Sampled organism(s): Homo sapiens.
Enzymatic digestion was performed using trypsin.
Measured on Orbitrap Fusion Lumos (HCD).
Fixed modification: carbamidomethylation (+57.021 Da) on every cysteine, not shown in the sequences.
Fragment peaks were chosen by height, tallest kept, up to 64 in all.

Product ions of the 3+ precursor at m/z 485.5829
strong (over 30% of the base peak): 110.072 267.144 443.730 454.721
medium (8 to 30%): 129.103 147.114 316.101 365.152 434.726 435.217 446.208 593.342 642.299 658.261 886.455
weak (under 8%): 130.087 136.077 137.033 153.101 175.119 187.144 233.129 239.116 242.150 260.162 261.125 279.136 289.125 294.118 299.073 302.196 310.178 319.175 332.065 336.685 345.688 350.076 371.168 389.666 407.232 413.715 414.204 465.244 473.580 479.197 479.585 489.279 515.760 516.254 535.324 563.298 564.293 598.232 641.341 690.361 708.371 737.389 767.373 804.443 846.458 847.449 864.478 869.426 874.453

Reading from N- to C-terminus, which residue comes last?
Lysine, K.

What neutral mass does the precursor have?
The value is 1453.727 Da, the product of (m/z − 1.00728) and 3.

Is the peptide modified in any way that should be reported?
None to report.

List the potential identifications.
{"HTLQTHSDKPYK": "secure"}

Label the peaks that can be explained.
imm(H) 110.072
y1-H2O 129.103
y1-NH3 130.087
imm(Y) 136.077
y1 147.114
b2 239.116
y2 310.178
y3 407.232
parent-H2O+++ 479.585
b9-H2O++ 515.760
b9-NH3++ 516.254
y4 535.324
b5-H2O 563.298
b10-H2O++ 564.293
y6 737.389
y7 874.453